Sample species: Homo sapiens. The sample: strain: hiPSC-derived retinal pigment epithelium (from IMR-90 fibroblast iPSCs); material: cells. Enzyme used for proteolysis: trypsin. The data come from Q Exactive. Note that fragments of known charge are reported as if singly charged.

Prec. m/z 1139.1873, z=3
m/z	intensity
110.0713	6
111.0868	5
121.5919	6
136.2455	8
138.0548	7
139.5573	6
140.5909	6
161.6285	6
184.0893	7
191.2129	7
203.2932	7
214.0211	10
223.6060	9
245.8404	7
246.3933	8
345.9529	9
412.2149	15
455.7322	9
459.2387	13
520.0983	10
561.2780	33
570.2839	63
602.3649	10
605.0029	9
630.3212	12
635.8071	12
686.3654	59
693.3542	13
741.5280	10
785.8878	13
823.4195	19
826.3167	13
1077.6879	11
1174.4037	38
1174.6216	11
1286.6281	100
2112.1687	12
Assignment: (tmt)-NDLNHSTQFVQGLALC(cam)TLGC(cam)MGSSEMC(cam)R - 0.90
Modified residues: a TMT 6/10/11-plex tag on the N-terminus, carbamidomethylation on C16, carbamidomethylation on C20 and carbamidomethylation on C27 | Monoisotopic mass: 3414.5450 Da | Precursor mass error: -1.4 ppm | Intensity explained: 66% | Cleavages seen: 10 of 27 | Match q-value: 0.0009 | Neutral mass: 3414.540 Da | Order not fixed by the main ion series: N1-D2, L3-N4, T7-Q8, Q11-G12, L13-L18, G19-M21, G22-R28
What each peak is:
m/z 110.0713: H immonium
m/z 412.2149: b5 2+
m/z 455.7322: b6 2+
m/z 459.2387: b2
m/z 561.2780: b8-H2O 2+
m/z 570.2839: b8 2+
m/z 686.3654: b4
m/z 693.3542: b10 2+
m/z 785.8878: b12 2+
m/z 823.4195: b5
m/z 826.3167: y7
m/z 1174.4037: y10
m/z 1286.6281: b9